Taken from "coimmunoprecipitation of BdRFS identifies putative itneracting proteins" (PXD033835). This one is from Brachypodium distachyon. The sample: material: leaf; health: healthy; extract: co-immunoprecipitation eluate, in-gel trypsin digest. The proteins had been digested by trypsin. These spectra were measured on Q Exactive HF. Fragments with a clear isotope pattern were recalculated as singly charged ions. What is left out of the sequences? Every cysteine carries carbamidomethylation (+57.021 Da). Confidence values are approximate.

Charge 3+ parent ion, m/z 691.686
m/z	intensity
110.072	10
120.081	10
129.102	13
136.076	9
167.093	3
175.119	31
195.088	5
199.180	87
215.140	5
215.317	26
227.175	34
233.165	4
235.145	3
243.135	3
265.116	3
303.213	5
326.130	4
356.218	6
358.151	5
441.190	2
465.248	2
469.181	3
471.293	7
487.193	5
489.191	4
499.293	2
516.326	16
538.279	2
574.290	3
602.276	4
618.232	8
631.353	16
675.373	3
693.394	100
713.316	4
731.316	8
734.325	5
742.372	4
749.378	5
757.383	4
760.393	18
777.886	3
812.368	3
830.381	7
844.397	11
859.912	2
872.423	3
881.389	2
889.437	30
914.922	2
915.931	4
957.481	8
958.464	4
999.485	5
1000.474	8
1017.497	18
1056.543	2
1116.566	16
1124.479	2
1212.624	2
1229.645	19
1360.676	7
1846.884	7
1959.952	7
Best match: LLEYGHMLVQEQ[Deamidated]DNVKR [99%]
PTMs: deamidation on Q12; Molecular formula: C90H145N25O29S; Theoretical neutral mass: 2072.0361 Da; Intensity explained: 63%; Backbone bonds with an ion: 15 of 16; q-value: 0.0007; Order taken from the database: N14-V15
Peak labels: 199.18 [a2], 227.18 [b2], 175.12 [y1], 889.44 [y7], 1229.65 [y10], 760.39 [y6], 1017.50 [y8], 1116.57 [y9], 631.35 [y5], 516.33 [y4], 844.40 [b7], 110.07 [immonium H], 136.08 [immonium Y], 1000.47 [y8-NH3], 957.48 [b8], 1360.68 [y11], 1959.95 [y16], 1846.88 [y15], 356.22 [b3], 749.38 [y12(2+)], 358.15 [int(YGH)], 999.49 [y8-H2O], 487.19 [int(EYGH)], 195.09 [int(GH)], 215.14 [int(LE-CO)], 303.21 [y2], 489.19 [int(YGHM)], 326.13 [int(GHM)], 167.09 [int(GH-CO)], 777.89 [y13(2+)], 243.14 [int(LE)], 1056.54 [b9], 499.29 [y4-NH3], 914.92 [y15-H2O(2+)], 1212.62 [y10-NH3]